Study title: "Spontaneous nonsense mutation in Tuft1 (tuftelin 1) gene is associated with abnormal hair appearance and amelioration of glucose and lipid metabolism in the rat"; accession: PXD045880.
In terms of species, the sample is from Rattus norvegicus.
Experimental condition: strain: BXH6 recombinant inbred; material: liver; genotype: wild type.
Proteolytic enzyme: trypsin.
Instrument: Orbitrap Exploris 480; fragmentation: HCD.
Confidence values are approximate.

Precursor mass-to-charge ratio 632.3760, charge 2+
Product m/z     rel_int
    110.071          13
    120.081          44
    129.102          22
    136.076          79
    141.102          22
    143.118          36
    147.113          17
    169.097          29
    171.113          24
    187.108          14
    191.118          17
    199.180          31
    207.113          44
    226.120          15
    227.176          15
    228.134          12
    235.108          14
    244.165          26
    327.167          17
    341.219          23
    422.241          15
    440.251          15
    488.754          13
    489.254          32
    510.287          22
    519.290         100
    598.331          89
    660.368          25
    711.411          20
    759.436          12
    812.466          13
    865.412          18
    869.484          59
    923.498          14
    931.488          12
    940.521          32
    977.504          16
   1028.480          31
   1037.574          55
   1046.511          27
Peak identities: 598.331 (y5) | 711.411 (y6) | 812.466 (y7) | 869.484 (y8) | 940.521 (y9) | 1037.574 (y10) | 519.290 (y10++) | 227.176 (b2) | 923.498 (y9-NH3) | 510.287 (y10-H2O++) | 199.180 (a2) | 226.120 (internal PAG) | 327.167 (internal PTQ) | 440.251 (internal LPTQ)
Peptide matches:
1) ILPAGTLPTQPR 99%
Modifications: none
Chemical formula: C57H98N16O16
Calculated monoisotopic mass: 1262.7347 Da
Error: +2.2 ppm
Share of listed intensity explained: 44%
Bonds covered: 6 of 11
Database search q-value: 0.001
Precursor neutral mass: 1262.737 Da
Order not fixed by the main ion series: P8-R12